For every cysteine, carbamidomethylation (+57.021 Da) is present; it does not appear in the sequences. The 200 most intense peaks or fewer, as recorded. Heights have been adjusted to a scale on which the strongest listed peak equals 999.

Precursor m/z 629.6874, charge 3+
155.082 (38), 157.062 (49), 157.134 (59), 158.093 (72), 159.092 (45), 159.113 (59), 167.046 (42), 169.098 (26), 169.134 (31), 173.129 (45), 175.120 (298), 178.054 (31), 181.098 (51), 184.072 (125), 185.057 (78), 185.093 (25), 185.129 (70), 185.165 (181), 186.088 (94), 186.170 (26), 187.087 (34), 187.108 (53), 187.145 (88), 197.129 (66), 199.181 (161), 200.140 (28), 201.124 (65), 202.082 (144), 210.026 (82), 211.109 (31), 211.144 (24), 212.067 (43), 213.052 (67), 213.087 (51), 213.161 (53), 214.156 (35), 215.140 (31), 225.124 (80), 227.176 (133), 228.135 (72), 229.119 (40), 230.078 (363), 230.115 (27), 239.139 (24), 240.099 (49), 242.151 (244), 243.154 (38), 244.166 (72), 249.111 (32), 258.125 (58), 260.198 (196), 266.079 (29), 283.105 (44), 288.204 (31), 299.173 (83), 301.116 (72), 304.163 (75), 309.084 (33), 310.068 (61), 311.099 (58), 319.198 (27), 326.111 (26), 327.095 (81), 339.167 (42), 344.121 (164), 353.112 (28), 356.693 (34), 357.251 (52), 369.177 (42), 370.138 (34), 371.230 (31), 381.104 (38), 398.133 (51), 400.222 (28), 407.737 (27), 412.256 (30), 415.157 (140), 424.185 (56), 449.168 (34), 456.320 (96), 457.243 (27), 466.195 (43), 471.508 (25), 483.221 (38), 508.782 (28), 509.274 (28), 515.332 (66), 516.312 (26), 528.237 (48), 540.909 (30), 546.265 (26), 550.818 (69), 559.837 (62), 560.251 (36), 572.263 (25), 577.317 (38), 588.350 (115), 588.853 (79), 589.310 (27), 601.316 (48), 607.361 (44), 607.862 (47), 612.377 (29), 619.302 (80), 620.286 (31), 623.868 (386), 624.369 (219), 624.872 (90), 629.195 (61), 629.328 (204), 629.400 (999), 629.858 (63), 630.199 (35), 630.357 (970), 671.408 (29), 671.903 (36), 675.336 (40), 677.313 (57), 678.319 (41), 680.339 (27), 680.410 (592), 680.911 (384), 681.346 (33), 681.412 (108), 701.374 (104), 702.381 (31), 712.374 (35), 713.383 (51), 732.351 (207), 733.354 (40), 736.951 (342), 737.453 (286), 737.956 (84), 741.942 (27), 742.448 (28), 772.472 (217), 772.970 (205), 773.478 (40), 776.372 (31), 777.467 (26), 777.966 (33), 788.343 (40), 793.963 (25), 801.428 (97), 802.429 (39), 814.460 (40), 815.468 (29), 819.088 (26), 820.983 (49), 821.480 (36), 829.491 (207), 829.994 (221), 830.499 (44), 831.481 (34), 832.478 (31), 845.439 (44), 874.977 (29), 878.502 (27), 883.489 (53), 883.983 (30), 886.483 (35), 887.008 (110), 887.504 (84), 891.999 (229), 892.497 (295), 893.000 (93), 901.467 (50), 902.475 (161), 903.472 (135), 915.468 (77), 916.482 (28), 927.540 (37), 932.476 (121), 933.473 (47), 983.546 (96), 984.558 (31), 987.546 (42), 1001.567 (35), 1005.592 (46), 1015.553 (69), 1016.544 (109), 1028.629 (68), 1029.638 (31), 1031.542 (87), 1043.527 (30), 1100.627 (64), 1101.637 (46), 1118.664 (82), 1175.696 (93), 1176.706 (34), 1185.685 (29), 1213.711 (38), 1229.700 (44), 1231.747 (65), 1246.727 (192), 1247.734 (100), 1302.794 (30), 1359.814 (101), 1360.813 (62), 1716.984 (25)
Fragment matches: y2 at 260.20, y8 at 1028.63, y9 at 1175.70, y9^2 at 588.35, y10 at 1246.73, y10^2 at 623.87, y11 at 1359.81, y11^2 at 680.41, y12^2 at 736.95, y13^2 at 772.47, y14^2 at 829.49, y15^2 at 887.01, b2 at 230.08, b3 at 344.12, b4 at 415.16, b5 at 528.24, y3-18 at 371.23, y5-18 at 612.38, y10-17 at 1229.70, y11-18^2 at 671.41, y11-17^2 at 671.90, y14-17^2 at 820.98, y15-17^2 at 878.50, b2-18 at 212.07, b2-17 at 213.05, b3-18 at 326.11, b3-17 at 327.10, b4-17 at 398.13, a2 at 202.08, internal NAL at 299.17, internal DNA at 301.12, internal NALI at 412.26, y9^2 isotope at 588.85, y10^2 isotope at 624.37, y10^2 2nd isotope at 624.87, y11^2 isotope at 680.91, y11^2 2nd isotope at 681.41, y12^2 isotope at 737.45, y12^2 2nd isotope at 737.96, y13^2 isotope at 772.97, y13^2 2nd isotope at 773.48, y14-17^2 isotope at 821.48, y14^2 isotope at 829.99, y14^2 2nd isotope at 830.50, y15^2 isotope at 887.50, y8 isotope at 1029.64, y9 isotope at 1176.71, y10 isotope at 1247.73, y11 isotope at 1360.81
Assignment: NDNALIAFNKRLQELK - almost certain, 99%
Mods: none | Elemental formula: C83H139N25O25 | Monoisotopic mass: 1886.0374 Da | Cleavages seen: 9 of 15 | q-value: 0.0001 | Observed mass: 1886.040 Da

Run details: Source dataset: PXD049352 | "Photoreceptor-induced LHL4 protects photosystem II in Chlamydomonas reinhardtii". The biological source of the sample is Chlamydomonas reinhardtii. Protein cleavage by trypsin. Tandem mass spectra were obtained on Orbitrap Exploris 480.